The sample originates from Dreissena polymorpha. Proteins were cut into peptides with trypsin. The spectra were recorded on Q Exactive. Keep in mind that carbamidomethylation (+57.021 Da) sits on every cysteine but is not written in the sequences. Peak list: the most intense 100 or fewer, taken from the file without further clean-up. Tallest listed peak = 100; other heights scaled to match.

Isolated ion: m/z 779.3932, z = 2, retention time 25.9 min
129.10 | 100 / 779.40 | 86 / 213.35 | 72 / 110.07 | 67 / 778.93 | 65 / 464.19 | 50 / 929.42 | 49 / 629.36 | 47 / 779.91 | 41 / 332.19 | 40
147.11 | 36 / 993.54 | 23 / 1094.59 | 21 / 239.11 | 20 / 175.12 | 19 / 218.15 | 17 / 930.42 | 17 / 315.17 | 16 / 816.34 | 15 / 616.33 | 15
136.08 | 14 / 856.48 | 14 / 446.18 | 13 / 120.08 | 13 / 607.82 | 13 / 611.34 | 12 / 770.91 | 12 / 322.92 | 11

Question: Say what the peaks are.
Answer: 147.11 [y_1], 218.15 [y_2], 332.19 [y_3], 629.36 [y_6], 856.48 [y_8], 993.54 [y_9], 1094.59 [y_10], 616.33 [y_11^2], 464.19 [b_3], 816.34 [b_6], 929.42 [b_7], 129.10 [y_1-H2O], 315.17 [y_3-NH3], 611.34 [y_6-H2O], 607.82 [y_11-NH3^2], 446.18 [b_3-H2O], 239.11 [HT internal], 110.07 [imm(H)], 136.08 [imm(Y)], 930.42 [b_7+i]

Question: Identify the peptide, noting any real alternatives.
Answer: YYHTHNLPTVNAK (confident)